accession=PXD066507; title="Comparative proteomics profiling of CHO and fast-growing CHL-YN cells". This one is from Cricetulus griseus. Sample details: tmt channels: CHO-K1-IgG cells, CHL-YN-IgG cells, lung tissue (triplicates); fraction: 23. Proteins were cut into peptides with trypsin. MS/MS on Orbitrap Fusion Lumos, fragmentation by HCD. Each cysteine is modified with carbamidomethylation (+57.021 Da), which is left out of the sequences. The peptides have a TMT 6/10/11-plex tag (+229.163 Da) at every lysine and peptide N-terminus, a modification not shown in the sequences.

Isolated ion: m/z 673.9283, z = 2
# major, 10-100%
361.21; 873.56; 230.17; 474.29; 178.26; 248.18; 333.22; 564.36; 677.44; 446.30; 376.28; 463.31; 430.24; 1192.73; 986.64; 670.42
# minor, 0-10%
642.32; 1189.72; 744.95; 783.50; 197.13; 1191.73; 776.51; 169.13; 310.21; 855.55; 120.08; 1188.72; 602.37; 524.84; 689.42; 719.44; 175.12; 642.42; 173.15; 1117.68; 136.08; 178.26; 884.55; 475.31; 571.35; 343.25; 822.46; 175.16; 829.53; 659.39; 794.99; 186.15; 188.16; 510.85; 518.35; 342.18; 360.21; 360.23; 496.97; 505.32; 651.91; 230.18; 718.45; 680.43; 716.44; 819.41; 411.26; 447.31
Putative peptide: MIPVLTSK
Reliability: firm, 99%
Mass error: +0.9 ppm
Intensity explained: 70%
Backbone bonds with an ion: 7 of 7
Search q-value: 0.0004
Order not shown by the fragments: none
Fragment annotation: 376.28 (y1), 463.31 (y2), 564.36 (y3), 677.44 (y4), 776.51 (y5), 873.56 (y6), 986.64 (y7), 361.21 (b1), 474.29 (b2), 571.35 (b3), 670.42 (b4), 783.50 (b5), 884.55 (b6), 855.55 (y6-18), 333.22 (a1), 446.30 (a2), 642.42 (a4), 169.13 (int(PV-28)), 197.13 (int(PV)), 310.21 (int(IPV)), 411.26 (int(PVLT)), 230.17 (intact tag)